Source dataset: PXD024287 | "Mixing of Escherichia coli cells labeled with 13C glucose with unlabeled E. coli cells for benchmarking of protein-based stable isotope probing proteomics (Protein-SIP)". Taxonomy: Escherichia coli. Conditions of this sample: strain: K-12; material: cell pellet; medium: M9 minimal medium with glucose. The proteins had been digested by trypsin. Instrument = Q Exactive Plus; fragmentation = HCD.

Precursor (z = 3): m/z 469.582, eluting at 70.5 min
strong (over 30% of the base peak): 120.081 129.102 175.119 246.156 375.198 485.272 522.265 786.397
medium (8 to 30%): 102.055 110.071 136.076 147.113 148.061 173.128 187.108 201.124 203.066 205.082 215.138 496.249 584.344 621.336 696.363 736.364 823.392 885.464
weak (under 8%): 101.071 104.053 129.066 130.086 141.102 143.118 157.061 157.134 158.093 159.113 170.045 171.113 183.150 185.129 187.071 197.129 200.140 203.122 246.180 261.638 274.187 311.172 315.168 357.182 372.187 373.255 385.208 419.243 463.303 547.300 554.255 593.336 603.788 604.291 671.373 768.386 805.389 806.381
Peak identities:
* 175.119 = y1 +R
* 246.156 = y2 +A
* 375.198 = y3 +E
* 522.265 = y4 +F
* 261.638 = y4++
* 621.336 = y5 +V
* 311.172 = y5++
* 736.364 = y6 +D
* 823.392 = y7 +S
* 604.291 = y11++
* 200.140 = b2 +KA
* 315.168 = b3 +N(+0.98)
* 372.187 = b4 +G
* 485.272 = b5 +L
* 584.344 = b6 +V
* 671.373 = b7 +S
* 786.397 = b8 +D
* 885.464 = b9 +V
* 158.093 = y1-NH3
* 357.182 = y3-H2O
* 805.389 = y7-H2O
* 768.386 = b8-H2O
* 143.118 = int(GL-CO)
* 159.113 = int(VS-CO)
* 171.113 = int(GL)
* 187.071 = int(AN(+0.98))
* 187.108 = int(VS)
* 203.066 = int(SD)
* 385.208 = int(N(+0.98)GLV)
* 102.055 = immonium E
* 120.081 = immonium F
Proposed sequence: KAN(+0.98)GLVSDVFEAR, probability 98%
PTMs: deamidation on N3 | Elemental formula: C61H99N17O21 | Bond coverage: 11 of 12 | Source protein: Amidophosphoribosyltransferase (purF, P0AG16) | Residues: 47-59 | Taxon: Escherichia coli | Neutral mass: 1405.724 Da | Order not shown by the fragments: K1-A2